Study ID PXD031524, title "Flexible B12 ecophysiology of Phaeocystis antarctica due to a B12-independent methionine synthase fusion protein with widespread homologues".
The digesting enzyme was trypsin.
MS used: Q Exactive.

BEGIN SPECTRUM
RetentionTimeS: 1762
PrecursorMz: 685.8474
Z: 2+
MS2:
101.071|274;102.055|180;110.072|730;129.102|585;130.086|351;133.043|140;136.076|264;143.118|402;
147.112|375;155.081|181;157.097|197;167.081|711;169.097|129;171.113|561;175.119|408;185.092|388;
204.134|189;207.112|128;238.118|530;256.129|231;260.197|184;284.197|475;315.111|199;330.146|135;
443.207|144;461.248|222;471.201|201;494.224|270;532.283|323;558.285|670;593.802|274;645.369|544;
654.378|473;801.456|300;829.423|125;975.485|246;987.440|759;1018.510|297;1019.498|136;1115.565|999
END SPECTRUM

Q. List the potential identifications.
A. PSAPGC(+57.02)GVIAGGATR [99%]

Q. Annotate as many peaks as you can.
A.
ion	m/z
y1	175.119
y5	461.248
y6	532.283
y7	645.369
y9	801.456
y11	1018.510
y12	1115.565
y12++	558.285
y13++	593.802
b2	185.092
b3	256.129
b2-H2O	167.081
b3-H2O	238.118
a2	157.097
int. PG	155.081
int. AP	169.097
int. VIA	284.197
int. PGC(+57.02)	315.111
int. PGC(+57.02)GV	471.201
imm. C(cam)	133.043

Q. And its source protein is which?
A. Small ribosomal subunit protein uS5c (rps5, G9FI76), residues 105 to 119.